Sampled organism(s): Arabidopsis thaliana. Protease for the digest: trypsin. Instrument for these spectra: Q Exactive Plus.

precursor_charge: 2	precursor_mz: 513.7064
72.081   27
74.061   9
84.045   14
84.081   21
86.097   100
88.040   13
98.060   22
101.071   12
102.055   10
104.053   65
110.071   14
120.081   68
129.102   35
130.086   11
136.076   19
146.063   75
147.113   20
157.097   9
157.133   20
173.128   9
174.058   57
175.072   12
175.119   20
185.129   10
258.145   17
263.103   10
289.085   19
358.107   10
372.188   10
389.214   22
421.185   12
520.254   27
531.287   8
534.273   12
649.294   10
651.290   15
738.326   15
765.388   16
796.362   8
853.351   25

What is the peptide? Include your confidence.
(ac)-MDSMMNQK (99%)

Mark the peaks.
84.045 -> imm(Q-NH3) | 84.081 -> imm(K-NH3) | 88.040 -> imm(D) | 101.071 -> imm(Q) | 104.053 -> imm(M) | 129.102 -> y1-H2O | 130.086 -> y1-NH3 | 146.063 -> a1 | 147.113 -> y1 | 174.058 -> b1 | 258.145 -> y2-NH3 | 289.085 -> b2 | 358.107 -> b3-H2O | 372.188 -> y3-NH3 | 389.214 -> y3 | 520.254 -> y4 | 651.290 -> y5 | 738.326 -> y6 | 853.351 -> y7

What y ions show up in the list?
y1, y3, y4, y5, y6 and y7.